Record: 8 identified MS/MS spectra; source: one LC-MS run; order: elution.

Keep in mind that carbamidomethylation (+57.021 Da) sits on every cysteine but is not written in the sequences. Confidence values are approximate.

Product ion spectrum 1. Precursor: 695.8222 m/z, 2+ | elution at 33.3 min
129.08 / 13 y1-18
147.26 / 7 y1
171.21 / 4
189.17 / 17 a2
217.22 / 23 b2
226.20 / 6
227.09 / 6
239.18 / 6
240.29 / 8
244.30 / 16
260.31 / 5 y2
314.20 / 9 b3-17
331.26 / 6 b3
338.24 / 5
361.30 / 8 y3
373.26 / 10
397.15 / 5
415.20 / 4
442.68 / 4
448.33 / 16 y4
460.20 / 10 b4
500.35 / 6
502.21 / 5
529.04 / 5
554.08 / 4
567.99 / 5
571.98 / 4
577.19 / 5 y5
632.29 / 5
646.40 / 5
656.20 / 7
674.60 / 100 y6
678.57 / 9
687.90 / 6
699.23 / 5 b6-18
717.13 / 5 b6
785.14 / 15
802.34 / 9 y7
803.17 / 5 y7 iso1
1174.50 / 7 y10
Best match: SENEEQPESTLK
Probability: 99%
Alternatives: n/a
Elemental formula: C56H91N15O26 | Mass error: +2.8 ppm | Intensity explained: 63% | Backbone bonds with an ion: 10 of 11

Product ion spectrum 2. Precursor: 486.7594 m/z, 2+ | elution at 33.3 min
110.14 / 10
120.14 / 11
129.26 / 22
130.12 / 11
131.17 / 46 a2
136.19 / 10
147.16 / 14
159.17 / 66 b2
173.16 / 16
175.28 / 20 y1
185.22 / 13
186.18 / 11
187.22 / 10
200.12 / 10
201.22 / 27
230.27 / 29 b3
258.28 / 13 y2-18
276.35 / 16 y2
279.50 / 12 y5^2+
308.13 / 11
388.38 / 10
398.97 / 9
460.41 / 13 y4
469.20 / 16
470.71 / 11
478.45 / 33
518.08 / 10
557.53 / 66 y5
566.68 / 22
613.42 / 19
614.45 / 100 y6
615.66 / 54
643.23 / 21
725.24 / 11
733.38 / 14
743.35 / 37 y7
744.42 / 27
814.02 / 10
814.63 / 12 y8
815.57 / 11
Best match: SAAEGPALTR
Probability: 99%
Alternatives: n/a
Elemental formula: C40H69N13O15 | Mass error: +0.7 ppm | Intensity explained: 49% | Backbone bonds with an ion: 7 of 9

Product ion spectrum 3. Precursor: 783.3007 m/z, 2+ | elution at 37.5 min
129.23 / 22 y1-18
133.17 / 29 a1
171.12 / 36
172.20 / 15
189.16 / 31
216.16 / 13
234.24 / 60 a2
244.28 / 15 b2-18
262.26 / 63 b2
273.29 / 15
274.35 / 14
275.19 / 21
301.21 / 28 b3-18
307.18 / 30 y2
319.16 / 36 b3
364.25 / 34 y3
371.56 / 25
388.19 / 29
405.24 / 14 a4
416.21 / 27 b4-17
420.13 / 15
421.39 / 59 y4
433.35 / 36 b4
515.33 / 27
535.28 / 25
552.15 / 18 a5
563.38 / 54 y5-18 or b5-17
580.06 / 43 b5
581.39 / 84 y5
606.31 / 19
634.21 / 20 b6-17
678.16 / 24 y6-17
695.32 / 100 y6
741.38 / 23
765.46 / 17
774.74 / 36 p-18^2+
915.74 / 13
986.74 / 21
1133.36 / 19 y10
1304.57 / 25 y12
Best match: CTGNFAGYNCGGCK
Probability: 99%
Alternatives: n/a
Elemental formula: C62H92N20O22S3 | Mass error: +0.7 ppm | Intensity explained: 71% | Backbone bonds with an ion: 9 of 13

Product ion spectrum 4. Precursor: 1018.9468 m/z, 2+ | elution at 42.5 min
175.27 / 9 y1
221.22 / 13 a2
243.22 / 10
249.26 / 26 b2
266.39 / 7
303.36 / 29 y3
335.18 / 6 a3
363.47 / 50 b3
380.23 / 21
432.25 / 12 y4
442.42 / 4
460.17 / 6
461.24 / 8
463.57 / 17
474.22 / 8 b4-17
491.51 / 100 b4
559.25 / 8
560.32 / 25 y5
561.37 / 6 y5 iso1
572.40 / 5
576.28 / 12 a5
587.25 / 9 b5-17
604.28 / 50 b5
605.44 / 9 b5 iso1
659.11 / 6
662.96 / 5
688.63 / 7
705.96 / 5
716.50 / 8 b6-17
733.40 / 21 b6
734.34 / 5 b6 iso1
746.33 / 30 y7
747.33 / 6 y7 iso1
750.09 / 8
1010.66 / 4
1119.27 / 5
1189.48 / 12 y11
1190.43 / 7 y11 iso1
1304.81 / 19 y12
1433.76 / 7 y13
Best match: (pyro)-QHNQLEDAQEDSVQEGAR
Probability: 99%
Alternatives: n/a
Elemental formula: C81H125N27O35 | Mass error: -2.0 ppm | Intensity explained: 79% | Backbone bonds with an ion: 11 of 17

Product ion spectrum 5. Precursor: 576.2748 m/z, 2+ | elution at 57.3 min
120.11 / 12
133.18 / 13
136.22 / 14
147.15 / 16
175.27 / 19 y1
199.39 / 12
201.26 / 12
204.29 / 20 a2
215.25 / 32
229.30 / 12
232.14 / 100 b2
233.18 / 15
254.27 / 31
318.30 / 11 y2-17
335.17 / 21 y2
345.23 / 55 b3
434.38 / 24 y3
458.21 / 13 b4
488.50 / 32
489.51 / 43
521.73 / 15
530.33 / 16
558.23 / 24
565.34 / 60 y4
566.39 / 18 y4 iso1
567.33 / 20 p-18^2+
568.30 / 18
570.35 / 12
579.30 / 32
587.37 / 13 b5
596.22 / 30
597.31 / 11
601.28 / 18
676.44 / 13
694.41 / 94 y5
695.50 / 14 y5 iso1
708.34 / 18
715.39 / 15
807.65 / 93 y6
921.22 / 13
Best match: ACILEMVCR
Probability: 99%
Alternatives: n/a
Elemental formula: C46H82N14O14S3 | Mass error: +4.6 ppm | Intensity explained: 55% | Backbone bonds with an ion: 7 of 8

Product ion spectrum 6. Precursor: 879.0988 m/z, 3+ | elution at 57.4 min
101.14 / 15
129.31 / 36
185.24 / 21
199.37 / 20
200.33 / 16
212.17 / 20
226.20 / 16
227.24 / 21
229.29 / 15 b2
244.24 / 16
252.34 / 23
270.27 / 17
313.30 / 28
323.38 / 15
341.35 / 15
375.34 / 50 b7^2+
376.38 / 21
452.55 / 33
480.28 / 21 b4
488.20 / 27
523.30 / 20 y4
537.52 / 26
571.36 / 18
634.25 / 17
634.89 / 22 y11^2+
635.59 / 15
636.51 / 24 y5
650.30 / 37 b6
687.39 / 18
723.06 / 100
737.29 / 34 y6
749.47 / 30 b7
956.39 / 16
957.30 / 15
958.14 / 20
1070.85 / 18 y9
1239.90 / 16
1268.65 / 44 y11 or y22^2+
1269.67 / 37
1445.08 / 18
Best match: VENHGLVEMDDKPTAVYTISNFR
Probability: 99%
Alternatives: n/a
Elemental formula: C115H179N31O38S | Mass error: -0.1 ppm | Intensity explained: 32% | Backbone bonds with an ion: 9 of 22

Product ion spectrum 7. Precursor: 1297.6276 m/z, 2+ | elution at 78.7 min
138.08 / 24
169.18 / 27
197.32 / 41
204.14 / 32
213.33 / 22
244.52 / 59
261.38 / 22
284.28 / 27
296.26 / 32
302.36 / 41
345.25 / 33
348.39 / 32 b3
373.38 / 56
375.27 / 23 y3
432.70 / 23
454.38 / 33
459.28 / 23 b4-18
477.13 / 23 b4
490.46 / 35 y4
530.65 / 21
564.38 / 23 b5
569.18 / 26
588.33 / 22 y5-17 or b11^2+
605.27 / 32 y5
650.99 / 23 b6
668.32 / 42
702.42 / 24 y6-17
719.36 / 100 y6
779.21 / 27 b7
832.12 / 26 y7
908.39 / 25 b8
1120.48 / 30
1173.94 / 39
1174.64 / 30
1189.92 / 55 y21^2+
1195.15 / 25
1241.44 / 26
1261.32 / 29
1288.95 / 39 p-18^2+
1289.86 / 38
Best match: TDMESSKEPGLFDLVIINDDLDK
Probability: 99%
Alternatives: n/a
Elemental formula: C112H180N26O42S | Mass error: -2.4 ppm | Intensity explained: 41% | Backbone bonds with an ion: 12 of 22

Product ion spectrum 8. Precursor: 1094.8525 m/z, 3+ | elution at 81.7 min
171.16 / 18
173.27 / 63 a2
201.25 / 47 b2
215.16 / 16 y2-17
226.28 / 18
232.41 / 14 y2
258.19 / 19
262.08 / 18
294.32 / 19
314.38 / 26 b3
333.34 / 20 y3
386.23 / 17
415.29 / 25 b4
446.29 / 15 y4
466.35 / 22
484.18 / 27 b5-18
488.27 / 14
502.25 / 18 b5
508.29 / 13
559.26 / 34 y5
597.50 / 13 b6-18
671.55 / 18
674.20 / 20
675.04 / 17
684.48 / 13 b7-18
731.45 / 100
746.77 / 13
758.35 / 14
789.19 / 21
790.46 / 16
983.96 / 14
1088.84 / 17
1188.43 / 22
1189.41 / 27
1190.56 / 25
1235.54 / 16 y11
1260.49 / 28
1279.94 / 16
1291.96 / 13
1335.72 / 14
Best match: SILTSISDVHQNM(ox)GYCPQFDAIDDLLTGR
Probability: 90%
Alternatives: n/a
Elemental formula: C140H220N38O49S2 | Mass error: +0.7 ppm | Intensity explained: 38% | Backbone bonds with an ion: 9 of 28

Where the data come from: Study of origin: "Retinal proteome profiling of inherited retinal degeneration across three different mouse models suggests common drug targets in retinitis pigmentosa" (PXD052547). In terms of species, the sample is from Mus musculus. The study profiles the retinal proteome of three inherited retinal degeneration mouse models (rd10, RhoP23H/WT and Rpe65 knockout) against age- and sex-matched wild-type mice to find shared disease pathways and drug targets in retinitis pigmentosa. Cohorts were raised at two institutions and measured in three facilities with data-dependent or data-independent acquisition. The runs here are P23H heterozygous retinas from one data-dependent acquisition cohort. Experimental condition: material: retina; genotype: RhoP23H/WT heterozygous; health: retinitis pigmentosa model (autosomal dominant). The peptides come from proteins digested with trypsin. Instrument: Orbitrap Fusion Lumos; fragmentation: HCD. Fragment tolerance: 0.5 m/z.